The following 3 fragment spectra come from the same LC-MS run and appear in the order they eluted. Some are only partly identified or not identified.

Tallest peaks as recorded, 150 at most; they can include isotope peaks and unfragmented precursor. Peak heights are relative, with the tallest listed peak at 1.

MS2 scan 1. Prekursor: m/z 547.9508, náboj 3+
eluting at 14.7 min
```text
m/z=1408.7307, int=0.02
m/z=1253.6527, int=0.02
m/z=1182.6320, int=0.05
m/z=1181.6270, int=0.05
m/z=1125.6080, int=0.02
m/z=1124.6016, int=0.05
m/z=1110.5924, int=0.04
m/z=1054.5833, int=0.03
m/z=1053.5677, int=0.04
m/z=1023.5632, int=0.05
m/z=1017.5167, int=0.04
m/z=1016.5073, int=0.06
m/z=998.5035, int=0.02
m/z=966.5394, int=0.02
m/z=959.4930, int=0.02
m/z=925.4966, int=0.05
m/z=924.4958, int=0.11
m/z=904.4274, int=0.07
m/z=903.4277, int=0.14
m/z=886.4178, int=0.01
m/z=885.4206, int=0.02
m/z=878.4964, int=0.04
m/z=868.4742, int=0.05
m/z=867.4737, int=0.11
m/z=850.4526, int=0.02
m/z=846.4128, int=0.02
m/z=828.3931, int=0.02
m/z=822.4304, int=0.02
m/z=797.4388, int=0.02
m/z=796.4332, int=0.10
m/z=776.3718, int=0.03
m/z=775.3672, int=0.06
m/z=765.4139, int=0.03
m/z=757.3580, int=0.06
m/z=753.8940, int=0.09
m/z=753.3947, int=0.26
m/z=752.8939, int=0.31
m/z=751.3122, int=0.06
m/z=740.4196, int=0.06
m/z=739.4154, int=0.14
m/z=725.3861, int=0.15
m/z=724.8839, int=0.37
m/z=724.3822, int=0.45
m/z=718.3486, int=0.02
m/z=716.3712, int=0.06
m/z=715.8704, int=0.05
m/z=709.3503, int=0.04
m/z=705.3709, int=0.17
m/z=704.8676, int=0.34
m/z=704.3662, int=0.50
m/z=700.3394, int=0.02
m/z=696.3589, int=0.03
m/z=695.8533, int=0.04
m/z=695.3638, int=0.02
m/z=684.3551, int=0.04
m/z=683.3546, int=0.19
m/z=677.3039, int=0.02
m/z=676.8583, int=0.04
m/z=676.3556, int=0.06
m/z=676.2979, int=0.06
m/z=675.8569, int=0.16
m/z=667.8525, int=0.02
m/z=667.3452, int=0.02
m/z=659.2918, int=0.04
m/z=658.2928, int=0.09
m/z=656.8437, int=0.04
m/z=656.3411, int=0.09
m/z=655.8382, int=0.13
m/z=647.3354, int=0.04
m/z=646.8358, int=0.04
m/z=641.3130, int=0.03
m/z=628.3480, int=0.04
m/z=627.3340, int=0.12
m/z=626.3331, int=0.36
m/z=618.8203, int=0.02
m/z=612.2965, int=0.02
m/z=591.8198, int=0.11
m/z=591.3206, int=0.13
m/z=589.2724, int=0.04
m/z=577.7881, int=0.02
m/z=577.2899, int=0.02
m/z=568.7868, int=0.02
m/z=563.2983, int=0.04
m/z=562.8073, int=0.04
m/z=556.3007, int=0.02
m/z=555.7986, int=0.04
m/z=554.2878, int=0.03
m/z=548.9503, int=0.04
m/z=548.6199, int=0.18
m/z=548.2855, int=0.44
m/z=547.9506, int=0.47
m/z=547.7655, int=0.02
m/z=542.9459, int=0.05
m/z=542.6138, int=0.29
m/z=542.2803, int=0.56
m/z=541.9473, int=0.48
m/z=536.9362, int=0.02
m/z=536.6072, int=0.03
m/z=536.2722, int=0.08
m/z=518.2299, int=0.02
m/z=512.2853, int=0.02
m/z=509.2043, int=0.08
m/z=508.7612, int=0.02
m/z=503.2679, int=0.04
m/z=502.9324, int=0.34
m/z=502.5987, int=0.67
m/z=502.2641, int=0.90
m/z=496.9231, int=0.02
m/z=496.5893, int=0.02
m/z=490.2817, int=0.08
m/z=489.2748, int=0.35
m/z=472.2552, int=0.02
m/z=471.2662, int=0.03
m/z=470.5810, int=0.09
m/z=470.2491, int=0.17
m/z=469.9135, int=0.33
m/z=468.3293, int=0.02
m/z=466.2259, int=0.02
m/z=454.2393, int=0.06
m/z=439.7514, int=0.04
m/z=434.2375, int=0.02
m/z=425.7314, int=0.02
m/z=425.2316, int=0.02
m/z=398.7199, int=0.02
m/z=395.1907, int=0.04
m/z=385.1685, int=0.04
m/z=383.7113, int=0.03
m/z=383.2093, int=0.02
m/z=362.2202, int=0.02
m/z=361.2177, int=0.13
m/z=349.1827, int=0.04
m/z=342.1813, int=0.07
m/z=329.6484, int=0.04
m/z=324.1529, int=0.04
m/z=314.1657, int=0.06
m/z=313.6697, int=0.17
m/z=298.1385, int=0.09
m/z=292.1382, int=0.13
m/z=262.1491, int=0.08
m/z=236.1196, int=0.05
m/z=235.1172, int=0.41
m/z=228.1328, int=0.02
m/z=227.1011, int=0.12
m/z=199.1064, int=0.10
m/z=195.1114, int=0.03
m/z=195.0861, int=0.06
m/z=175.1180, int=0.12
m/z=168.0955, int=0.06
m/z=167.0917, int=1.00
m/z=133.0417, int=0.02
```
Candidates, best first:
- H(+57.02)PPEASVQIHQVSR, 70%
Fragment assignments: 167.0917 a1, 168.0955 a1 M+1, 175.1180 y1, 195.1114 internal-PP, 199.1064 internal-PE-CO, 227.1011 internal-PE, 228.1328 internal-VQ, 262.1491 y2, 292.1382 b2, 298.1385 internal-PEA, 313.6697 y5²⁺, 324.1529 internal-PPE, 329.6484 b6-H2O²⁺, 361.2177 y3, 362.2202 y3 M+1, 385.1685 internal-PEAS, 395.1907 internal-PPEA, 425.2316 y7-H2O²⁺, 425.7314 y7-H2O²⁺ M+1, 434.2375 y7²⁺, 471.2662 y4-H2O, 489.2748 y4, 490.2817 y4 M+1, 508.7612 b9²⁺, 518.2299 b4, 541.9473 prec-H2O³⁺, 542.2803 prec-NH3³⁺, 542.6138 prec-NH3³⁺ M+1, 542.9459 prec-NH3³⁺ M+2, 547.9506 prec³⁺, 548.2855 prec³⁺ M+1, 548.6199 prec³⁺ M+2, 548.9503 prec³⁺ M+3, 554.2878 y10-NH3²⁺, 562.8073 y10²⁺, 577.2899 b10²⁺, 577.7881 b10²⁺ M+1, 589.2724 b5, 612.2965 internal-PEASVQ, 618.8203 y11-NH3²⁺, 626.3331 y5, 627.3340 y5 M+1, 641.3130 b11²⁺, 658.2928 b6-H2O, 659.2918 b6-H2O M+1, 667.3452 y12-NH3²⁺, 667.8525 y12-NH3²⁺ M+1, 675.8569 y12²⁺, 676.2979 b6, 676.3556 y12²⁺ M+1, 676.8583 y12²⁺ M+2, 677.3039 b6 M+1, 715.8704 y13-NH3²⁺, 716.3712 y13-NH3²⁺ M+1, 724.3822 y13²⁺, 724.8839 y13²⁺ M+1, 725.3861 y13²⁺ M+2, 739.4154 y6, 740.4196 y6 M+1, 757.3580 b7-H2O, 775.3672 b7, 776.3718 b7 M+1, 850.4526 y7-NH3, 867.4737 y7, 868.4742 y7 M+1, 885.4206 b8-H2O, 886.4178 b8-H2O M+1, 903.4277 b8, 904.4274 b8 M+1, 966.5394 y8, 998.5035 b9-H2O, 1016.5073 b9, 1017.5167 b9 M+1, 1053.5677 y9, 1124.6016 y10, 1125.6080 y10 M+1, 1253.6527 y11

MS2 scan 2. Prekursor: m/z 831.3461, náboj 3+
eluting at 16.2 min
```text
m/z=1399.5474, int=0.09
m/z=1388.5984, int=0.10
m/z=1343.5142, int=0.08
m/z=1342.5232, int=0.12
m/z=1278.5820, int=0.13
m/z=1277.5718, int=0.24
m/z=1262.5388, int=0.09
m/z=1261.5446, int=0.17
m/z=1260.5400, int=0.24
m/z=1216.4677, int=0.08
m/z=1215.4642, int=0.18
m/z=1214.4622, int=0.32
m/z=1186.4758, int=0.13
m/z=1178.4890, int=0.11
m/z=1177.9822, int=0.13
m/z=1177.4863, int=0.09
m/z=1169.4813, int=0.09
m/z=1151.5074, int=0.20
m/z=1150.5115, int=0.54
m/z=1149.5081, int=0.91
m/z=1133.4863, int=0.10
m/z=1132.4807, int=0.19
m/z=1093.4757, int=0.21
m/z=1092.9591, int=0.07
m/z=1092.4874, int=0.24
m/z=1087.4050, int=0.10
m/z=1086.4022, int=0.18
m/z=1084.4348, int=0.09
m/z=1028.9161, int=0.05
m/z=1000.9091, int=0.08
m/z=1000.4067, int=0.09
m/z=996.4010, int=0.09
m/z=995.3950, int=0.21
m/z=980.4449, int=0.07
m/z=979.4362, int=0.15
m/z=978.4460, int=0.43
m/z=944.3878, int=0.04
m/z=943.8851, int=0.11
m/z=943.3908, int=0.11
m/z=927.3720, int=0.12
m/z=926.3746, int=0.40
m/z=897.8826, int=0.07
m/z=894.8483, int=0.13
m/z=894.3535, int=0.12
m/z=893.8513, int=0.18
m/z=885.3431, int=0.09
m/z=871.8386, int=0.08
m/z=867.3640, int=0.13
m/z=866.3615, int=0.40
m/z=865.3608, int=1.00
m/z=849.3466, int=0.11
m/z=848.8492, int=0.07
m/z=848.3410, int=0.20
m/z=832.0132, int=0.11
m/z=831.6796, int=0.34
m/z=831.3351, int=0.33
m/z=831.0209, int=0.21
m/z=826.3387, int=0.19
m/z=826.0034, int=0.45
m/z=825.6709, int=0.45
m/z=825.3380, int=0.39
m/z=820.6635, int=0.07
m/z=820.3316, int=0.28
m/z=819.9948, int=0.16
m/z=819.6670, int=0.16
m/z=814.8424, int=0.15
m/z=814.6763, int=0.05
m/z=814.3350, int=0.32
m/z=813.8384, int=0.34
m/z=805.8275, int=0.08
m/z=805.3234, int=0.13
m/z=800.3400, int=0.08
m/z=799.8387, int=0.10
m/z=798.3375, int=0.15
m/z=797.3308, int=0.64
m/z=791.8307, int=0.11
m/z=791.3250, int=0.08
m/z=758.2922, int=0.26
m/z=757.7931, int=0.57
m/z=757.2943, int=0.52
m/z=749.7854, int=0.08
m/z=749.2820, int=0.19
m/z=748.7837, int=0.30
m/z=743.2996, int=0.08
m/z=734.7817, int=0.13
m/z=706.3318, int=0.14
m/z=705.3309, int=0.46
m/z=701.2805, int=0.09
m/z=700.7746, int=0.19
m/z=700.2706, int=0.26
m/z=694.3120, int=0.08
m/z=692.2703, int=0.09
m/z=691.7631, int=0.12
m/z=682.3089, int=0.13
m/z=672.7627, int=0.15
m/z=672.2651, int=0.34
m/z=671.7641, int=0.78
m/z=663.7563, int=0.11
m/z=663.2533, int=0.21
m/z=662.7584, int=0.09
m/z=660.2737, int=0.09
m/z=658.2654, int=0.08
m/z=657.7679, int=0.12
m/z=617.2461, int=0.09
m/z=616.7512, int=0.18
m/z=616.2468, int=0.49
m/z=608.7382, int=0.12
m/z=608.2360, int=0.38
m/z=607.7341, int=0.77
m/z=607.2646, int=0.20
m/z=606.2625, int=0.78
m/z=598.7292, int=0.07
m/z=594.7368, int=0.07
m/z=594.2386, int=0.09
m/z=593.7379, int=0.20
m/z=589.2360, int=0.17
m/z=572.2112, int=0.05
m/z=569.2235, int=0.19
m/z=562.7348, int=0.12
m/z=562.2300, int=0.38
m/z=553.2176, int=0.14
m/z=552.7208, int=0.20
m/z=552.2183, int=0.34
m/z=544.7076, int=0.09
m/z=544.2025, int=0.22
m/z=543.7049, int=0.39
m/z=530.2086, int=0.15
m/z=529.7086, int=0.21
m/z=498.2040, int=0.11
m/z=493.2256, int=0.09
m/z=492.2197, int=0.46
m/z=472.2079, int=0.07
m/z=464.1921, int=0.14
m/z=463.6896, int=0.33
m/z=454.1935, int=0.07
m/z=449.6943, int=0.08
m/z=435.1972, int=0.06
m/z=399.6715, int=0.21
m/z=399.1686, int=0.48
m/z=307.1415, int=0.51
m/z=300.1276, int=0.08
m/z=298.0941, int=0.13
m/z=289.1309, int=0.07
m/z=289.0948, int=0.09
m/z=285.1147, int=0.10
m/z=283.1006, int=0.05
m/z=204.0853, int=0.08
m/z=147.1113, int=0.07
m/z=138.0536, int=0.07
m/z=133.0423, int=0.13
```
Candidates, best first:
- HC(+57.02)RDIDEC(+57.02)QQGNLC(+57.02)VNGQC(+57.02)K at M+1, 99%
Bond coverage: 19 of 19 | Source protein: Latent-transforming growth factor beta-binding protein 1 (LTBP1, Q14766)
Fragment assignments: 133.0423 imm. C(cam), 147.1113 y1, 285.1147 b4²⁺, 289.0948 internal-C(+57.02)Q, 289.1309 y2-H2O, 298.0941 b2, 300.1276 internal-QGN, 307.1415 y2, 399.1686 b6²⁺, 399.6715 b6²⁺ M+1, 435.1972 y3, 454.1935 b3, 463.6896 b7²⁺, 464.1921 b7²⁺ M+1, 492.2197 y4, 493.2256 y4 M+1, 543.7049 b8²⁺, 544.2025 b8²⁺ M+1, 544.7076 b8²⁺ M+2, 569.2235 b4, 589.2360 y5-NH3, 598.7292 b9-H2O²⁺, 606.2625 y5, 607.2646 y5 M+1, 607.7341 b9²⁺, 608.2360 b9²⁺ M+1, 608.7382 b9²⁺ M+2, 662.7584 b10-H2O²⁺, 663.2533 b10-NH3²⁺, 663.7563 b10-NH3²⁺ M+1, 671.7641 b10²⁺, 672.2651 b10²⁺ M+1, 672.7627 b10²⁺ M+2, 682.3089 b5, 691.7631 b11-NH3²⁺, 692.2703 b11-NH3²⁺ M+1, 700.2706 b11²⁺, 700.7746 b11²⁺ M+1, 701.2805 b11²⁺ M+2, 705.3309 y6, 706.3318 y6 M+1, 748.7837 b12-NH3²⁺, 749.2820 b12-NH3²⁺ M+1, 749.7854 b12-NH3²⁺ M+2, 757.2943 b12²⁺, 757.7931 b12²⁺ M+1, 758.2922 b12²⁺ M+2, 797.3308 b6, 798.3375 b6 M+1, 805.3234 b13-NH3²⁺, 805.8275 b13-NH3²⁺ M+1, 813.8384 b13²⁺, 814.3350 b13²⁺ M+1, 814.8424 b13²⁺ M+2, 825.3380 prec-NH3³⁺, 825.6709 prec-NH3³⁺ M+1, 826.0034 prec-NH3³⁺ M+2, 826.3387 prec-NH3³⁺ M+3, 848.3410 y7-NH3, 849.3466 y7-NH3 M+1, 865.3608 y7, 866.3615 y7 M+1, 867.3640 y7 M+2, 885.3431 b14-NH3²⁺, 893.8513 b14²⁺, 894.3535 b14²⁺ M+1, 894.8483 b14²⁺ M+2, 926.3746 b7, 927.3720 b7 M+1, 943.3908 b15²⁺, 943.8851 b15²⁺ M+1, 944.3878 b15²⁺ M+2, 978.4460 y8, 1000.4067 b16²⁺, 1000.9091 b16²⁺ M+1, 1028.9161 b17²⁺, 1084.4348 b18-NH3²⁺, 1086.4022 b8, 1087.4050 b8 M+1, 1092.4874 y9, 1132.4807 y10-NH3, 1133.4863 y10-NH3 M+1, 1149.5081 y10, 1150.5115 y10 M+1, 1151.5074 y10 M+2, 1177.4863 y19²⁺, 1177.9822 y19²⁺ M+1, 1178.4890 y19²⁺ M+2, 1214.4622 b9, 1215.4642 b9 M+1, 1216.4677 b9 M+2, 1260.5400 y11-NH3, 1261.5446 y11-NH3 M+1, 1262.5388 y11-NH3 M+2, 1277.5718 y11, 1278.5820 y11 M+1, 1342.5232 b10, 1388.5984 y12-NH3, 1399.5474 b11

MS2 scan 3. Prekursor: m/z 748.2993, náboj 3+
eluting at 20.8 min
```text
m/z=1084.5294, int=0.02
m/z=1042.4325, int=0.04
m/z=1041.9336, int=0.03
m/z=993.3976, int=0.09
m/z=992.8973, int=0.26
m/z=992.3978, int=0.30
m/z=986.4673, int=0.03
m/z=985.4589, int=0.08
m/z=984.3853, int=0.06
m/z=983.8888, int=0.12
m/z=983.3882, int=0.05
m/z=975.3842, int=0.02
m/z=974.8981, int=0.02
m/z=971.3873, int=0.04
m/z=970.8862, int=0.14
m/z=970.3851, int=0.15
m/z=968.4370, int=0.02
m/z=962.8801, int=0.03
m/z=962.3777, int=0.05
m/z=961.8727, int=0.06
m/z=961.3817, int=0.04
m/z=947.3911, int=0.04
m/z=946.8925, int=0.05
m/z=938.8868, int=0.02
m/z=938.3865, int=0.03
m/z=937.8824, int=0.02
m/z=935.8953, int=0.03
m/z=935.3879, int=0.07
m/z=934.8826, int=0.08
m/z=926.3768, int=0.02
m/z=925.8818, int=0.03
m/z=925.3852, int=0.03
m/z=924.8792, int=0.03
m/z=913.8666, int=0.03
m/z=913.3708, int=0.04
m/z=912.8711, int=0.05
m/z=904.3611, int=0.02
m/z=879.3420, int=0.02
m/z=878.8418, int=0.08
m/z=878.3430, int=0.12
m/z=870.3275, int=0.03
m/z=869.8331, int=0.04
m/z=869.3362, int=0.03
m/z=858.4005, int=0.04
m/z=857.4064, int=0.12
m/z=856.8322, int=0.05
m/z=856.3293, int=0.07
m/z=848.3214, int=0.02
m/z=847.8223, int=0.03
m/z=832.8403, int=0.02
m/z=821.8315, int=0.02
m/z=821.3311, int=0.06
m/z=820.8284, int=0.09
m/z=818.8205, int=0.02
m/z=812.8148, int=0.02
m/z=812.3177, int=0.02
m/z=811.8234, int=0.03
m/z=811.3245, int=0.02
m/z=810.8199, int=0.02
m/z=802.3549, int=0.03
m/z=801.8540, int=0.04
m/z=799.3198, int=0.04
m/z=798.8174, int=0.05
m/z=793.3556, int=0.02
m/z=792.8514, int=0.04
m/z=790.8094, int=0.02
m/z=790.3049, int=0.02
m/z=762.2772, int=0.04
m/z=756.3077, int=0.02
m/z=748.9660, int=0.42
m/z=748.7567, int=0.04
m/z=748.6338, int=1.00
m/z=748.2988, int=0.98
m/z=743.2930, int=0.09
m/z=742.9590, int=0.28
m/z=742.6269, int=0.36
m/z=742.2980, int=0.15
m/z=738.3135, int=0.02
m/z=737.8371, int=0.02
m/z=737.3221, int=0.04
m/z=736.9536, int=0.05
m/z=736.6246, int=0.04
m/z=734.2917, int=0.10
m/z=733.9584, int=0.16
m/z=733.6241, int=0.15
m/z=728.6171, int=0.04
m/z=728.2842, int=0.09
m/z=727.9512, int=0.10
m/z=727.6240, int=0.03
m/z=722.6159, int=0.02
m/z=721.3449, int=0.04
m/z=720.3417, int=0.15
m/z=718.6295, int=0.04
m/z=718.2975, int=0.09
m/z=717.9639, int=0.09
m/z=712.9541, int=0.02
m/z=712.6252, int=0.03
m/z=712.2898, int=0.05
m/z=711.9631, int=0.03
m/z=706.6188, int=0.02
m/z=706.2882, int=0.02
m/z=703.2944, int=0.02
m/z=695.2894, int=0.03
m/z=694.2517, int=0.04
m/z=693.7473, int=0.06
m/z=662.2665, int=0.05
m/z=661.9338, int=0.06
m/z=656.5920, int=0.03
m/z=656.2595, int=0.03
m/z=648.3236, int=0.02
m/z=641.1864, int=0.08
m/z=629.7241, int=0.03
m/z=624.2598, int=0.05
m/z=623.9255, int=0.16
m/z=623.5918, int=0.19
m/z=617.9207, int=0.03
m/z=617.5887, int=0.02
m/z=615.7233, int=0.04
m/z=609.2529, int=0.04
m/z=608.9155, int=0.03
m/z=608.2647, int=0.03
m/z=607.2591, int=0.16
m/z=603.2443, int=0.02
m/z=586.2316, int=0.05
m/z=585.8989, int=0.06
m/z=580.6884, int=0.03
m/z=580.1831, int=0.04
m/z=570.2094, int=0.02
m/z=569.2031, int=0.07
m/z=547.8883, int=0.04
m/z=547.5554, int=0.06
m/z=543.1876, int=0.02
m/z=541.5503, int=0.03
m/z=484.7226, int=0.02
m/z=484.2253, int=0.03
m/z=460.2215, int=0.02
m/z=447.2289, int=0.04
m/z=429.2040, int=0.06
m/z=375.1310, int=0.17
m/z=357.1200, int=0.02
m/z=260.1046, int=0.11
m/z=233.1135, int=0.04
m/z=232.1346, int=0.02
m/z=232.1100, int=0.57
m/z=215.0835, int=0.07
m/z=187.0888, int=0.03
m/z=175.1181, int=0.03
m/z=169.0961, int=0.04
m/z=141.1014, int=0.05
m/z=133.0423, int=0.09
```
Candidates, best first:
- C(+57.02)VDIDEC(+57.02)TQVQHLC(+57.02)SQGR with a calcium ion in place of two protons (+37.947 Da); the site is not settled, 90%
Source protein: Latent-transforming growth factor beta-binding protein 1 (LTBP1, Q14766)
Fragment assignments: 133.0423 a1, 175.1181 y1, 232.1100 a2, 233.1135 a2 M+1, 260.1046 b2, 357.1200 b3-H2O, 375.1310 b3, 429.2040 y7²⁺, 447.2289 y4, 484.2253 y8-H2O²⁺, 484.7226 y8-H2O²⁺ M+1, 607.2591 y5, 608.2647 y5 M+1, 623.5918 y15³⁺, 623.9255 y15³⁺ M+1, 624.2598 y15³⁺ M+2, 641.1864 b5, 661.9338 y16³⁺, 662.2665 y16³⁺ M+1, 720.3417 y6, 721.3449 y6 M+1, 742.2980 prec-H2O³⁺, 742.6269 prec-NH3³⁺, 742.9590 prec-NH3³⁺ M+1, 743.2930 prec-NH3³⁺ M+2, 748.2988 prec³⁺, 748.6338 prec³⁺ M+1, 748.9660 prec³⁺ M+2, 762.2772 b12²⁺, 792.8514 y13-H2O²⁺, 793.3556 y13-H2O²⁺ M+1, 801.8540 y13²⁺, 802.3549 y13²⁺ M+1, 818.8205 b13²⁺, 857.4064 y7, 869.3362 y14-H2O²⁺, 869.8331 y14-NH3²⁺, 870.3275 y14-NH3²⁺ M+1, 878.3430 y14²⁺, 878.8418 y14²⁺ M+1, 879.3420 y14²⁺ M+2, 934.8826 y15²⁺, 935.3879 y15²⁺ M+1, 935.8953 y15²⁺ M+2, 968.4370 y8-NH3, 983.3882 y16-H2O²⁺, 983.8888 y16-NH3²⁺, 984.3853 y16-NH3²⁺ M+1, 985.4589 y8, 986.4673 y8 M+1, 992.3978 y16²⁺, 992.8973 y16²⁺ M+1, 993.3976 y16²⁺ M+2, 1041.9336 y17²⁺, 1042.4325 y17²⁺ M+1, 1084.5294 y9

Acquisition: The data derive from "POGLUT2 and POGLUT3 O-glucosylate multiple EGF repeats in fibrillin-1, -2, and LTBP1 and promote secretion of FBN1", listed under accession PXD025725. Sample organism: Homo sapiens. Experimental condition: strain: HEK293T; material: recombinant protein purified from conditioned medium; genotype: wild type; protein: LTBP1. Digested with trypsin. Spectra were acquired by HCD fragmentation; the instrument was Q Exactive.